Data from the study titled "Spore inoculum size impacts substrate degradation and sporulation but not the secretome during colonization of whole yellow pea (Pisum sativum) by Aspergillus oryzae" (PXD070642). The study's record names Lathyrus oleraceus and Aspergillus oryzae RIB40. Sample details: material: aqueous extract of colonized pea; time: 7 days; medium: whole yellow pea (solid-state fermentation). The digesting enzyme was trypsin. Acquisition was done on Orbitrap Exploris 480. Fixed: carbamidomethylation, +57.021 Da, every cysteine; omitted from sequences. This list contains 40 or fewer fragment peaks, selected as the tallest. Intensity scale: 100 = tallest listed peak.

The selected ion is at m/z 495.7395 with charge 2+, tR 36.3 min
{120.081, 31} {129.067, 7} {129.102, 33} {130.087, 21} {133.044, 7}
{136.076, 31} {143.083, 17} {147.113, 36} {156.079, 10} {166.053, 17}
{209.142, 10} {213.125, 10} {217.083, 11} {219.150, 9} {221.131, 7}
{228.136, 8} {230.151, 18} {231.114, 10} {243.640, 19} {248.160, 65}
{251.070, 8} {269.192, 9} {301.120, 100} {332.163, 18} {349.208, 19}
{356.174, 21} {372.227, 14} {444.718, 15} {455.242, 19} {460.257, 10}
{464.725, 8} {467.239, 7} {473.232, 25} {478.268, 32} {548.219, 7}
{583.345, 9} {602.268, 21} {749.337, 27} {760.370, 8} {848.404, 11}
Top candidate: AAVFAHVEM[Oxidation] (near certain, 99%)
Modifications: oxidation on M9; Monoisotopic mass: 989.4641 Da; Intensity explained: 17%; Backbone bonds with an ion: 5 of 8; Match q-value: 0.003
Labelled peaks: 120.081 Imm-F; 143.083 b2; 166.053 y1; 460.257 b5; 602.268 y5; 749.337 y6; 848.404 y7